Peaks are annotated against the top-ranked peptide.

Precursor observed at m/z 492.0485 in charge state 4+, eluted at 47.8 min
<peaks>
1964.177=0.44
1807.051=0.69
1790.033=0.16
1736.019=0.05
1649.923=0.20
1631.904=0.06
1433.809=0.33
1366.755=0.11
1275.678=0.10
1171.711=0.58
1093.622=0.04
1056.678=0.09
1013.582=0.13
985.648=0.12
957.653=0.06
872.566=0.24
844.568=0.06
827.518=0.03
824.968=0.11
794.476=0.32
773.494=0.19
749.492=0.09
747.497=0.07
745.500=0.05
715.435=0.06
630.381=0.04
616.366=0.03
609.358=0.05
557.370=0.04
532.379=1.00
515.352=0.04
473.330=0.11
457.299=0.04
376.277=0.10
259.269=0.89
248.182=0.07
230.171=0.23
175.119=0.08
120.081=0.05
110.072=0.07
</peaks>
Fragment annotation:
* 175.12 = y1+
* 532.38 = y2+
* 794.48 = y4+
* 1093.62 = y7+
* 773.49 = b3+
* 872.57 = b4+
* 985.65 = b5+
* 1056.68 = b6+
* 1171.71 = b7+
* 1433.81 = b9+
* 515.35 = y2-NH3+
* 630.38 = y3-NH3+
* 745.50 = a3+
* 844.57 = a4+
* 957.65 = a5+
* 120.08 = immonium F
* 230.17 = cleaved tag
Match: [TMT6plex]-GK[TMT6plex]EVIADFDK[TMT6plex]R
Match confidence: confident
Explained intensity: 49% | Bond coverage: 7 of 10 | Source protein: Probable siderophore-binding lipoprotein YfiY (yfiY, O31567) | Location: 167-177 | Taxon: Bacillus subtilis | Measured neutral mass: 1964.165 Da | Order not fixed by the main ion series: G1-E3, F8-D9

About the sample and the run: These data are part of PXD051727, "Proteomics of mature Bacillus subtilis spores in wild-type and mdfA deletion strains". The sample originates from Bacillus subtilis PY79. The sample: strain: PY79; material: mature spores; extract: high pH reversed-phase peptide fraction; fraction: 5. Peptides were generated by digestion with trypsin. Instrument | Orbitrap Fusion.